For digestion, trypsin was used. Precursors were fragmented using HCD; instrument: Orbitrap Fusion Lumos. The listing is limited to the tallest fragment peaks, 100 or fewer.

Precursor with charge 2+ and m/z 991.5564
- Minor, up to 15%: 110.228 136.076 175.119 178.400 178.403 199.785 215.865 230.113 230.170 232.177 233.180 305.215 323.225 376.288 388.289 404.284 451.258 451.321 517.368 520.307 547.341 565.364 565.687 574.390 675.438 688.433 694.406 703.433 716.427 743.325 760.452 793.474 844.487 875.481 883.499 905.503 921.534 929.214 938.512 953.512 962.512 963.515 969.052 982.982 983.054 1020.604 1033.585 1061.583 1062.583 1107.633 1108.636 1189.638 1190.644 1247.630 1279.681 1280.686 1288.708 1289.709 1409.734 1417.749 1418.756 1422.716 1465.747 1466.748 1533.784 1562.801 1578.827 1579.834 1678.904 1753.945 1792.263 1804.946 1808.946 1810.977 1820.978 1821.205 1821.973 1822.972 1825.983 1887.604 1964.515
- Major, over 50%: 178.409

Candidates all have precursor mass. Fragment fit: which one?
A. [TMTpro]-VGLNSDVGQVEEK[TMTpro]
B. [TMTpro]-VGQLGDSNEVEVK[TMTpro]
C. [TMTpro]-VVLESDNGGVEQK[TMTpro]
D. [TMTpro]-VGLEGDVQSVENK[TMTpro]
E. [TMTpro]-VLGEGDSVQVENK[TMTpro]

[TMTpro]-VLGEGDSVQVENK[TMTpro], listed as E.

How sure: almost certain, 99%
Fragment ions: 305.215 = intact tag; 376.288 = a1; 404.284 = b1; 451.321 = y1; 517.368 = b2; 565.364 = y2; 574.390 = b3; 675.438 = a4; 694.406 = y3; 703.433 = b4; 760.452 = b5; 793.474 = y4; 875.481 = b6; 921.534 = y5; 962.512 = b7; 963.515 = b7 M+1; 1020.604 = y6; 1033.585 = a8; 1061.583 = b8; 1062.583 = b8 M+1; 1107.633 = y7; 1108.636 = y7 M+1; 1189.638 = b9; 1190.644 = b9 M+1; 1279.681 = y9; 1280.686 = y9 M+1; 1288.708 = b10; 1417.749 = b11; 1465.747 = y11; 1466.748 = y11 M+1; 1578.827 = y12